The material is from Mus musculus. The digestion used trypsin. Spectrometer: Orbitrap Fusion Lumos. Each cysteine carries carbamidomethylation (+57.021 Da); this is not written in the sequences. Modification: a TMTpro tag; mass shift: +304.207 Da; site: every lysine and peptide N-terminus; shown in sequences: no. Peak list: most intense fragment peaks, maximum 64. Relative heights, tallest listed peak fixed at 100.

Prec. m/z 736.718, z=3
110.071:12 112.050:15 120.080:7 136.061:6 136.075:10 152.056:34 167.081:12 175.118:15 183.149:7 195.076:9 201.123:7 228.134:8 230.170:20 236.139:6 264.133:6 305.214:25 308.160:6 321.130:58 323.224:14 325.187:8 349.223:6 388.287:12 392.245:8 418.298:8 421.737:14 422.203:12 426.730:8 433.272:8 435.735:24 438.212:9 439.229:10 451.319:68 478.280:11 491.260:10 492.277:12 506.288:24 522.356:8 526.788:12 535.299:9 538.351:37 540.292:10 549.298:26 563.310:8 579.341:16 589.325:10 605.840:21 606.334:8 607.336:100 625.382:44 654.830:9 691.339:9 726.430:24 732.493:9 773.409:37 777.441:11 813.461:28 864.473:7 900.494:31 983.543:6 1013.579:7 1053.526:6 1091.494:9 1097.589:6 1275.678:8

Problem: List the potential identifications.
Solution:
1. SNTPS(ph)PLNLSSTSSK [confident, 99%]

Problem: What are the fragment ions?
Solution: 201.123: int. LS; 228.134: int. LN; 305.214: whole tag; 325.187: int. PLN; 392.245: b1; 451.319: y1; 506.288: b2; 538.351: y2; 579.341: a3; 589.325: b3-H2O; 607.336: b3; 625.382: y3; 726.430: y4; 773.409: b5-H3PO4; 813.461: y5; 900.494: y6; 983.543: b7-H3PO4; 1013.579: y7; 1097.589: b8-H3PO4

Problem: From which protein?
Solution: Zinc finger E-box-binding homeobox 2 (Zeb2, Q9R0G7), residues 780 to 794.

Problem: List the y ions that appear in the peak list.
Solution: y1, y2, y3, y4, y5, y6 and y7.

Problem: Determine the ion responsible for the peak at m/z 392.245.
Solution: m/z 392.245 is due to b1, that is, the first residue (S), charge 1+.

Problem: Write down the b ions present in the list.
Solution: b1, b2 and b3.